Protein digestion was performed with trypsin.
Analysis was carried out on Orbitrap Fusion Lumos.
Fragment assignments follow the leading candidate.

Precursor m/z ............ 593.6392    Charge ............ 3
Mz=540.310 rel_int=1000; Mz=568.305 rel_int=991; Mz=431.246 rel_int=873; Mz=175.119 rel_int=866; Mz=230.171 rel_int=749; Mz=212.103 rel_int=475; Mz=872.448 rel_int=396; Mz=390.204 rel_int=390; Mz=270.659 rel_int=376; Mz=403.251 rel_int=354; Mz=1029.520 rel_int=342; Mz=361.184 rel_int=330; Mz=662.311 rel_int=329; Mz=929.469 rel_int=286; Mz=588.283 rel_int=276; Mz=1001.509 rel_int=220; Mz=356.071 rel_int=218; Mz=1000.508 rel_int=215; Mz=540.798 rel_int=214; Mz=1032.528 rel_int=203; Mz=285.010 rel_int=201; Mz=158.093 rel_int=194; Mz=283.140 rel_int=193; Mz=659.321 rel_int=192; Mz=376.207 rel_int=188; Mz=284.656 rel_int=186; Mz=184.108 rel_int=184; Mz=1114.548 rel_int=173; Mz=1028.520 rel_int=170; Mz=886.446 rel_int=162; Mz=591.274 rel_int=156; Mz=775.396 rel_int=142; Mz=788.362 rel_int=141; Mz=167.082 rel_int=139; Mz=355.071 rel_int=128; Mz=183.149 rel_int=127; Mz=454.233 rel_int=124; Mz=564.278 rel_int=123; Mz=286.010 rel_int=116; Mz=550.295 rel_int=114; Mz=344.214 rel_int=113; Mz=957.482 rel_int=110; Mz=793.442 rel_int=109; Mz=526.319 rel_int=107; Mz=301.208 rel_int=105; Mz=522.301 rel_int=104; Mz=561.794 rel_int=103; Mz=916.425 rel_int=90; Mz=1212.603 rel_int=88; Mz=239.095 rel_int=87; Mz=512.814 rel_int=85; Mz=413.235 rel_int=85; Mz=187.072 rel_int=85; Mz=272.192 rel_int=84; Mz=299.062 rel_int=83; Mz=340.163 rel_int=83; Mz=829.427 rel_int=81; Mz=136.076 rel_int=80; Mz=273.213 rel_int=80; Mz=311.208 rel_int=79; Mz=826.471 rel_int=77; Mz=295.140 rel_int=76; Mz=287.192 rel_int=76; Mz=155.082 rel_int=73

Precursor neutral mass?
1777.896 Da, the result of (m/z minus 1.00728) times 3.

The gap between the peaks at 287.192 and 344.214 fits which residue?
The difference is 57.022, which corresponds to glycine (G), residue mass 57.021.

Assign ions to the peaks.
175.119 -> y1+, 361.184 -> y3+, 591.274 -> y5+, 662.311 -> y6+, 775.396 -> y7+, 872.448 -> y8+, 929.469 -> y9+, 1000.508 -> y10+, 1114.548 -> y11+, 287.192 -> b1+, 344.214 -> b2+, 431.246 -> b3+, 568.305 -> b4+, 284.656 -> b4++, 390.204 -> b6++, 454.233 -> b8++, 158.093 -> y1-NH3+, 413.235 -> b3-H2O+, 550.295 -> b4-H2O+, 403.251 -> a3+, 540.310 -> a4+, 155.082 -> internal GP, 184.108 -> internal PN-CO, 187.072 -> internal AD, 212.103 -> internal PN, 283.140 -> internal PNA, 340.163 -> internal PNAG, 230.171 -> whole tag, 1001.509 -> y10+ iso1

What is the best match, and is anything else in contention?
(+229.16)-GGSHPNAGPLATEADR (99%)

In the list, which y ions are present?
y1, y3, y5, y6, y7, y8, y9, y10 and y11.

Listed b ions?
b1, b2, b3, b4, b6 and b8.